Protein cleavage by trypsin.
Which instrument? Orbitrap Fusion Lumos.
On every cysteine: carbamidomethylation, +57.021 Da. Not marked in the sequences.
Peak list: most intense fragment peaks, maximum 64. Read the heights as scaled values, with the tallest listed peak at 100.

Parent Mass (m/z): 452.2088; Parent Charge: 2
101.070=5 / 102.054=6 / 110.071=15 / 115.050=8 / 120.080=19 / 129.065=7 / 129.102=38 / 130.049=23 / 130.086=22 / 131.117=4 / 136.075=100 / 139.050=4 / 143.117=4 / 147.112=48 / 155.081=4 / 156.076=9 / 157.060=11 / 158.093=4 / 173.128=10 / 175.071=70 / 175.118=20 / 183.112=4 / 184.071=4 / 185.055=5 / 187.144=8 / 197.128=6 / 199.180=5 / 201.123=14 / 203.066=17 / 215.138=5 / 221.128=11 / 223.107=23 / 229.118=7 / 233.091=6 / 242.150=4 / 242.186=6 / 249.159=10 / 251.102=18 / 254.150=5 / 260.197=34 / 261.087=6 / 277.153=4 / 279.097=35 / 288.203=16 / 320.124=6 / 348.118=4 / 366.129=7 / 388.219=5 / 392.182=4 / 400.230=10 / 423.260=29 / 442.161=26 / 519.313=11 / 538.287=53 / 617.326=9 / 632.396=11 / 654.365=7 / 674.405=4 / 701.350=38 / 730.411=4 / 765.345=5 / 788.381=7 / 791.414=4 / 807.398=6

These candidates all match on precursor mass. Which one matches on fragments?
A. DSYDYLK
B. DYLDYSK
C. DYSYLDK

It's A: DSYDYLK. Series b and y, matched ions: 8 for A, 4 for B and 5 for C.

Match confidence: 99%
Assignments:
y1-H2O: 129.102
y1-NH3: 130.086
Y immonium: 136.075
y1: 147.112
a2: 175.071
b2-H2O: 185.055
b2: 203.066
internal-SY-CO: 223.107
internal-SY-H2O: 233.091
y2-H2O: 242.186
internal-YL-CO: 249.159
internal-SY: 251.102
y2: 260.197
internal-YL: 277.153
internal-YD: 279.097
b3-H2O: 348.118
b3: 366.129
internal-DYL: 392.182
y3: 423.260
internal-YDY: 442.161
y4: 538.287
y5: 701.350
y6: 788.381